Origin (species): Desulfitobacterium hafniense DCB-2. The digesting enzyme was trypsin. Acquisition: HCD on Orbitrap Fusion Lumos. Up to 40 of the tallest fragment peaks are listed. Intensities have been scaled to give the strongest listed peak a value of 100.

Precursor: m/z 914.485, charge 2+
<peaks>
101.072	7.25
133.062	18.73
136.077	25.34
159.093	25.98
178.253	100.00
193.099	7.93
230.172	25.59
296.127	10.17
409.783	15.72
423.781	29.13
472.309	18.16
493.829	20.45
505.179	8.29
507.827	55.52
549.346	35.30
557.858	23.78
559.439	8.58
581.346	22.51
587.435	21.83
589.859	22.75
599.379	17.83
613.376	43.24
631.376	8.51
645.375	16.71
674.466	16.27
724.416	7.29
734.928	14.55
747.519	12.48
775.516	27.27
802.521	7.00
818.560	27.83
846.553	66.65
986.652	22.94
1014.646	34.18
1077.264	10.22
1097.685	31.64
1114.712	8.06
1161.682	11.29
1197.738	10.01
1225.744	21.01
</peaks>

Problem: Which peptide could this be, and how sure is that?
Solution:
  [TMT6plex]-K[TMT6plex]STAPAM[Oxidation]QWGYN | confident

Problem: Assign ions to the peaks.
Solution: imm. Q = 101.072, y1 = 133.062, imm. Y = 136.077, imm. W = 159.093, cleaved tag = 230.172, y2 = 296.127, b6²⁺ = 507.827, a1 = 559.439, b7²⁺ = 581.346, b1 = 587.435, b8²⁺ = 645.375, b2 = 674.466, a3 = 747.519, b3 = 775.516, a4 = 818.560, b4 = 846.553, a6 = 986.652, b6 = 1014.646, b7-CH4SO = 1097.685, b7 = 1161.682, b8-CH4SO = 1225.744

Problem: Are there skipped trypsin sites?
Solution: 1 found, after K1.

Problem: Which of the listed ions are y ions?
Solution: y1 and y2.

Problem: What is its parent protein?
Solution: Small ribosomal subunit protein uS12 (rpsL, B8G1W1), residues 18 to 29.

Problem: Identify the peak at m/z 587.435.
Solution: What appears at m/z 587.435 is b1, namely the first residue (K), charge 1+.